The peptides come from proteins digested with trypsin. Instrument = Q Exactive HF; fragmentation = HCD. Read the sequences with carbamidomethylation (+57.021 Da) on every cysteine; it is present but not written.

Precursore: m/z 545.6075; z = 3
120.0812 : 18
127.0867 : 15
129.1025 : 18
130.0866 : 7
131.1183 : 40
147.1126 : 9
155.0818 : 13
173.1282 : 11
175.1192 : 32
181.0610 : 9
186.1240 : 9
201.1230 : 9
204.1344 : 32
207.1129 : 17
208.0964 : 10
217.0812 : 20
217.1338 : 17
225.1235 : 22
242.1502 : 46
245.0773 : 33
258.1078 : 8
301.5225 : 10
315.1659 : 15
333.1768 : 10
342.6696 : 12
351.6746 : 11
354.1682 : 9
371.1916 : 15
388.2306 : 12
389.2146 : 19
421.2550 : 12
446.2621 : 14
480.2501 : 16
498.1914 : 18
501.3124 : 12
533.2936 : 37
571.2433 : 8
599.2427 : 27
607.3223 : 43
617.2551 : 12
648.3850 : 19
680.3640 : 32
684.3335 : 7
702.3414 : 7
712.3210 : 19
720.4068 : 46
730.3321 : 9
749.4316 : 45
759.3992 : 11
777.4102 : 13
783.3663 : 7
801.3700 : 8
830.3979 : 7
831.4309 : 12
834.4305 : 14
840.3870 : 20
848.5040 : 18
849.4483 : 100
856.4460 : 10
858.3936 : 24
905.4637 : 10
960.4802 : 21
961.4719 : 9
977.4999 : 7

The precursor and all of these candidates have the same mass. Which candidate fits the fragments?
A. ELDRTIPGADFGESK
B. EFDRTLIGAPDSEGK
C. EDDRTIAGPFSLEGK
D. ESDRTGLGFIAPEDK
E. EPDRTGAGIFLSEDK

C fits best. b and y ions with a match: 1 for A, 3 for B, 15 for C, 2 for D and 1 for E.

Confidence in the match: 0.99
Marked peaks:
y5: 533.2936
b2: 245.0773
y6: 680.3640
y2: 204.1344
b5-H2O: 599.2427
b8: 858.3936
a2: 217.0812
b8-H2O: 840.3870
b6-H2O: 712.3210
y7^2+: 389.2146
y1-H2O: 129.1025
imm(F): 120.0812
b4-H2O: 498.1914
y3-H2O: 315.1659
y4: 446.2621
y8: 834.4305
y7: 777.4102
b5: 617.2551
y7-H2O: 759.3992
y3: 333.1768
y9: 905.4637
b6: 730.3321
y1: 147.1126
y2-H2O: 186.1240
b7: 801.3700
b7-H2O: 783.3663
a6: 702.3414
a8: 830.3979
y1-NH3: 130.0866
Probable co-eluting peptide: LQELGEFVR [z=2] - y1 175.1192, b2 242.1502, b3 371.1916, y3 421.2550, y5 607.3223, y6 720.4068, y7 849.4483, y8 977.4999